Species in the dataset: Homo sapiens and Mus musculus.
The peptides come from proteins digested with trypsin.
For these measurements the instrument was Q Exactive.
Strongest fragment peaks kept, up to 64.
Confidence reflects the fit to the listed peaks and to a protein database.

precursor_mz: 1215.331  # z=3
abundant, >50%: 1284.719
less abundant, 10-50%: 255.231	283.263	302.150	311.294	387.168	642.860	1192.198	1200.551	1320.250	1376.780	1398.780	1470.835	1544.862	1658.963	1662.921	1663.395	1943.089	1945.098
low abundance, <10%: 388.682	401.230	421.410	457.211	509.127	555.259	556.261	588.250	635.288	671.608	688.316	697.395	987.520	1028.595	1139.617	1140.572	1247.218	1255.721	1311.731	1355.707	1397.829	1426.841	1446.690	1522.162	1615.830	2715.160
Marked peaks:
302.150 → b3-H2O
387.168 → internal-APSM
635.288 → b6
642.860 → y11^2
688.316 → b7-H2O
1028.595 → y18^2
1247.218 → y22-NH3^2
1255.721 → y22^2
1284.719 → y11
1311.731 → y23-NH3^2
1320.250 → y23^2
1376.780 → y24^2
1544.862 → y13
1662.921 → y30^2
1943.089 → y17
Assignment: FTAPSMASVLEQLNVIN(deam)GILFIPLSQKDLENLK - favoured
Neutral mass: 3642.971 Da